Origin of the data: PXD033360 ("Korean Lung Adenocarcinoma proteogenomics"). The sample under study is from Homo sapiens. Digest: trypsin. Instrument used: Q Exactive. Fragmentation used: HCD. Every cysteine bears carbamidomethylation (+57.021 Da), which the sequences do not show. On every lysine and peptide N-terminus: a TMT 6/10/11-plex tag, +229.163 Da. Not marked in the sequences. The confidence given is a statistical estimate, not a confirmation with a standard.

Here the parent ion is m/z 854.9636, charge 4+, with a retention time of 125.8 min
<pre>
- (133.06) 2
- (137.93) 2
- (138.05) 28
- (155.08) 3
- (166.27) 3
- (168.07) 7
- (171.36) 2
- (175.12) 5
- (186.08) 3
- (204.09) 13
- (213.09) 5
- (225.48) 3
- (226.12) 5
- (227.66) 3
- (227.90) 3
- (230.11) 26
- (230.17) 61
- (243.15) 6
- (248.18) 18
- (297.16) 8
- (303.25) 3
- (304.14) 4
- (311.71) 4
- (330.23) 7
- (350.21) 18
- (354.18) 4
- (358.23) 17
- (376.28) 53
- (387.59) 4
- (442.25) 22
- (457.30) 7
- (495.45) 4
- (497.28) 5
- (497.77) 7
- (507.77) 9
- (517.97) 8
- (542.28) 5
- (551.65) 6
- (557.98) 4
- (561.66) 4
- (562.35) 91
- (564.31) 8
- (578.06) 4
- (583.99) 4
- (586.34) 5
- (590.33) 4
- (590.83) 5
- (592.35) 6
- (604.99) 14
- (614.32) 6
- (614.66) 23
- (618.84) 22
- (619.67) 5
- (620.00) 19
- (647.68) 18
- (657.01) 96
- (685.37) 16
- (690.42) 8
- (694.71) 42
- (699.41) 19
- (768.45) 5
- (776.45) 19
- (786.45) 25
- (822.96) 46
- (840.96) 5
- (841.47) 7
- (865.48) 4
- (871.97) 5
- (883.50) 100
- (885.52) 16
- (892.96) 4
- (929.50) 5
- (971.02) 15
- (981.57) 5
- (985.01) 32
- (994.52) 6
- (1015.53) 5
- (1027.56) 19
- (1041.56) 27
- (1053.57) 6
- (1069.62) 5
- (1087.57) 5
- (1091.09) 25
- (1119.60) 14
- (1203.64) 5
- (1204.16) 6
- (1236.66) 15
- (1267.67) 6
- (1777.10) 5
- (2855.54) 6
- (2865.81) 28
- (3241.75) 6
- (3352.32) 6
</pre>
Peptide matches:
* QVEVTVHKGDECQLVGPAQPSHWK (99%)
Chemical formula: C143[13C]12H245N38[15N]3O43S
Intensity explained: 64%
Bond coverage: 18 of 23
Precursor neutral mass: 3415.825 Da
Residues the ladder does not order: V4-T5, H7-K8, G9-D10, P17-A18, P20-S21
Labelled peaks: 376.28 -> y1; 562.35 -> y2; 699.41 -> y3; 350.21 -> y3(2+); 883.50 -> y5; 442.25 -> y5(2+); 590.33 -> y8(2+); 1236.66 -> y9; 618.84 -> y9(2+); 358.23 -> b1; 457.30 -> b2; 586.34 -> b3; 786.45 -> b5; 885.52 -> b6; 690.42 -> b8(2+); 776.45 -> b10(2+); 517.97 -> b10(3+); 840.96 -> b11(2+); 614.32 -> b12(3+); 985.01 -> b13(2+); 657.01 -> b13(3+); 1041.56 -> b14(2+); 694.71 -> b14(3+); 1091.09 -> b15(2+); 1119.60 -> b16(2+); 1203.64 -> b18(2+); 1267.67 -> b19(2+); 994.52 -> y6-NH3; 497.28 -> y6-H2O(2+); 497.77 -> y6-NH3(2+); 768.45 -> b5-H2O; 330.23 -> a1; 155.08 -> internal GP; 226.12 -> internal QP; 297.16 -> internal PAQ; 354.18 -> internal GPAQ; 230.17 -> whole tag; 590.83 -> y8(2+) iso1; 841.47 -> b11(2+) iso1